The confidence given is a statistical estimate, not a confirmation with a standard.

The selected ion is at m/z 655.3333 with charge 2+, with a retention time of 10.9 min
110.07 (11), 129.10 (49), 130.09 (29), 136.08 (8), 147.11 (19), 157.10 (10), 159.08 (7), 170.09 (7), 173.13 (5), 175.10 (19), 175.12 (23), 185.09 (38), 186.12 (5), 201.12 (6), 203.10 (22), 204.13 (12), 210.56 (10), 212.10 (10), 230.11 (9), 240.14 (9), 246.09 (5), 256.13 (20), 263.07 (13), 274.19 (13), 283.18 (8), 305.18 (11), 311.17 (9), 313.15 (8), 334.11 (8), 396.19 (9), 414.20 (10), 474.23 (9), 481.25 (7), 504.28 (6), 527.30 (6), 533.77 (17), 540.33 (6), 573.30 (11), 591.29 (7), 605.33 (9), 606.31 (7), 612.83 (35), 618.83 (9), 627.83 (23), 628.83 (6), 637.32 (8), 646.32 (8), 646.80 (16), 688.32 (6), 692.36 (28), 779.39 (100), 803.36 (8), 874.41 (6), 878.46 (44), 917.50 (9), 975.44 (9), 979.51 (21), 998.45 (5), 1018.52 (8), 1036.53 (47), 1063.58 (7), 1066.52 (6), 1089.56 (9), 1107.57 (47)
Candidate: TTAGTVSSTTEVR
P(correct): 0.99
Alternative assignments: none
Formula: C52H92N16O23; Precursor error: -0.1 ppm; Cleavages seen: 10 of 12; Protein: Protein phosphatase 1 regulatory subunit 12A (PPP1R12A, O14974); Residues: 651-663; Observed mass: 1308.652 Da; Termini: one end was not made by the enzyme; Order not fixed by the main ion series: T10-E11
Fragment assignments: 175.12: y1, 274.19: y2, 504.28: y4, 605.33: y5, 692.36: y6, 779.39: y7, 878.46: y8, 979.51: y9, 1036.53: y10, 1107.57: y11, 203.10: b2, 481.25: y9-H2O 2+, 1018.52: y10-H2O, 1089.56: y11-H2O, 185.09: b2-H2O, 256.13: b3-H2O, 313.15: b4-H2O, 414.20: b5-H2O, 159.08: internal GT, 173.13: internal TV-CO, 201.12: internal TV, 212.10: internal TAG-H2O, 230.11: internal TAG

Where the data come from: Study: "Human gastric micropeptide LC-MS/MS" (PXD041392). Biological source: Homo sapiens. Proteins were proteolysed with trypsin. For these measurements the instrument was Orbitrap Fusion Lumos and fragmentation was done by HCD.